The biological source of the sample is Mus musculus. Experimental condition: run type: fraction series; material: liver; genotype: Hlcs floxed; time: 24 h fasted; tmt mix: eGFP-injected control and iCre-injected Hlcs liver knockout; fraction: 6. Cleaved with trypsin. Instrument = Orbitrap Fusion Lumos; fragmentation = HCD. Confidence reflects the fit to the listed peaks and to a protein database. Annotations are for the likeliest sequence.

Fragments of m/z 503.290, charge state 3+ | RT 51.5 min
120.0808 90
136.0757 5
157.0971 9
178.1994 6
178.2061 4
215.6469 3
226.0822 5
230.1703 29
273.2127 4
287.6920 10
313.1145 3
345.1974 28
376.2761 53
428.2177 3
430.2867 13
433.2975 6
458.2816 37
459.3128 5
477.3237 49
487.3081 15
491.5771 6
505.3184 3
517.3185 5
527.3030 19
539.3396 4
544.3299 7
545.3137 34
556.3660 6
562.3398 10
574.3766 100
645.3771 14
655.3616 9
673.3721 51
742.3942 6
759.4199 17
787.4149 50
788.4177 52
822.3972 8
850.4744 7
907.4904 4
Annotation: 120.08 [imm(F)] | 230.17 [tag ion] | 287.69 [y3++] | 345.20 [b1] | 376.28 [y1] | 430.29 [a2] | 458.28 [b2] | 459.31 [y2-H2O] | 477.32 [y2] | 517.32 [a3] | 527.30 [b3-H2O] | 545.31 [b3] | 556.37 [y3-H2O] | 574.38 [y3] | 645.38 [a4] | 655.36 [b4-H2O] | 673.37 [b4] | 759.42 [a5] | 787.41 [b5]
Peptide call: [TMT6plex]-DISQNFPTK[TMT6plex] (prob. 0.99)
PTMs: a TMT 6/10/11-plex tag on the N-terminus and a TMT 6/10/11-plex tag on K9 | Monoisotopic mass: 1506.8448 Da | Bond coverage: 8 of 8 | Organism: Mus musculus | Order not fixed by the main ion series: none